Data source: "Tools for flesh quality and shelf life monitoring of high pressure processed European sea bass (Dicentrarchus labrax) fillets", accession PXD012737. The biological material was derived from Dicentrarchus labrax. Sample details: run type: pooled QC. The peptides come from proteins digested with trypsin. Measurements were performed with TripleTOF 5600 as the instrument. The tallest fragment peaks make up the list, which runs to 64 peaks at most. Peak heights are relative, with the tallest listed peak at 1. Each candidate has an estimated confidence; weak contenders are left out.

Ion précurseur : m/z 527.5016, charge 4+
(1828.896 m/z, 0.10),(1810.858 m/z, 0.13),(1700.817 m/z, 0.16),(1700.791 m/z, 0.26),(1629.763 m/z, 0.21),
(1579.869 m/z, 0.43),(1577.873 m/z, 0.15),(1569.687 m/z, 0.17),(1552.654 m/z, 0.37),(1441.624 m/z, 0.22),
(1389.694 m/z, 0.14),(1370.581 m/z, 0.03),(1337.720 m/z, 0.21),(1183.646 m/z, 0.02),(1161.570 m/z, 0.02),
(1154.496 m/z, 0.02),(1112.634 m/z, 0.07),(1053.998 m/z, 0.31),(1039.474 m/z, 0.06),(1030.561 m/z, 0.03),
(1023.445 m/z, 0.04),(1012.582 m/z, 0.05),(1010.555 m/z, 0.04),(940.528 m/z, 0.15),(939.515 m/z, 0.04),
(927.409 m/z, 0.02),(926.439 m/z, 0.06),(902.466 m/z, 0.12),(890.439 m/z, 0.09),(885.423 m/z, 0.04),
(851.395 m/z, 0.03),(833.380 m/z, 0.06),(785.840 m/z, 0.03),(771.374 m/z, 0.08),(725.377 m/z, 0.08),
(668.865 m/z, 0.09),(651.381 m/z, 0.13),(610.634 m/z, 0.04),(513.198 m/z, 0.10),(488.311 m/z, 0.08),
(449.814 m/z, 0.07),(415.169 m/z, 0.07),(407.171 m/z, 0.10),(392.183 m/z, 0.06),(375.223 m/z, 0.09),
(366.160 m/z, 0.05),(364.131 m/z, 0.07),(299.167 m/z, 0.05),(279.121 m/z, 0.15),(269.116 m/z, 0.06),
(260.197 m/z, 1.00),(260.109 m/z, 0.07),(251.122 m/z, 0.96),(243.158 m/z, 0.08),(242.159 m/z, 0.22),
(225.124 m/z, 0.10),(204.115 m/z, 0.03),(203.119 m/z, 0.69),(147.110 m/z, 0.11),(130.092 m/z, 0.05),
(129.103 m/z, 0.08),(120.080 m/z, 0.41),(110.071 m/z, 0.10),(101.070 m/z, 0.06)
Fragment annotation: 101.070 = Imm-Q, 110.071 = Imm-H, 120.080 = Imm-F, 129.103 = y1-H2O, 147.110 = y1, 251.122 = a2, 260.197 = y2, 279.121 = b2, 375.223 = y3, 392.183 = YLD internal, 407.171 = b3, 415.169 = NHY internal, 488.311 = y4, 651.381 = y5, 902.466 = y7, 1030.561 = y8, 1629.763 = y13, 1700.817 = y14, 1810.858 = y15-H2O, 1828.896 = y15
Best match: FMQASEDHMKNHYLDLK (firm, 99%)
Molecular formula: C92H139N25O28S2
Explained intensity: 45%
Bond coverage: 10 of 16
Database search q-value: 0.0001
From protein: Nucleoside diphosphate kinase B (LOC127374644, A0A8C4HBL2)
Taxon: Dicentrarchus labrax
Measured neutral mass: 2105.977 Da
Order not fixed by the main ion series: F1-M2, S5-M9, N11-H12